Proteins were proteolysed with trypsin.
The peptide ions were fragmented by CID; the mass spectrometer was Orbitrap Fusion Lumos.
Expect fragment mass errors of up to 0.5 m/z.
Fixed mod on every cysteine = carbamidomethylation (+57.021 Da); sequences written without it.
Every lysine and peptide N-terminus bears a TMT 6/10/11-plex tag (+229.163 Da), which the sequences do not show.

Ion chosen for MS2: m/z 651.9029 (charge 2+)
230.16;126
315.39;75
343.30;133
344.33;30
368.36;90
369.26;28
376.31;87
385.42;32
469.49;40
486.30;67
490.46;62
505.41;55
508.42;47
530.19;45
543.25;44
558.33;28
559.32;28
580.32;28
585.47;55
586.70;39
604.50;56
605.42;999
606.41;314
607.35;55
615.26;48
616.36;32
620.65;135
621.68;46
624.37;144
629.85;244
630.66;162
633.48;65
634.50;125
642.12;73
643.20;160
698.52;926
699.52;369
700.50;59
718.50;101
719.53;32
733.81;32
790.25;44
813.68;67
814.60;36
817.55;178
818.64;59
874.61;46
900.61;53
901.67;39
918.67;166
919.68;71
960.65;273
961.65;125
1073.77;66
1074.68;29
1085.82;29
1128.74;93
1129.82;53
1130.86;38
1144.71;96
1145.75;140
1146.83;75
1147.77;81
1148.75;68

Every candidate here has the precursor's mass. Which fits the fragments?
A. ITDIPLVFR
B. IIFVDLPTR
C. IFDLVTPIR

Selected: C, IFDLVTPIR. Ion matches (b and y): 4 for A, 6 for B and 13 for C.

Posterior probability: 0.99
Fragment assignments: [(605.42, "b(3)"), (698.52, "y(6)"), (699.52, "y(6) M+1"), (606.41, "b(3) M+1"), (960.65, "y(8)"), (817.55, "b(5)"), (918.67, "b(6)"), (643.20, "prec-H2O^2+"), (343.30, "b(1)"), (961.65, "y(8) M+1"), (718.50, "b(4)"), (1128.74, "b(8)"), (368.36, "y(3)-NH3"), (315.39, "a(1)"), (919.68, "b(6) M+1"), (813.68, "y(7)"), (486.30, "y(4)"), (490.46, "b(2)"), (818.64, "b(5) M+1"), (585.47, "y(5)"), (900.61, "b(6)-H2O"), (1129.82, "b(8) M+1"), (901.67, "b(6)-H2O M+1"), (814.60, "y(7) M+1"), (719.53, "b(4) M+1"), (385.42, "y(3)"), (369.26, "y(3)-NH3 M+1")]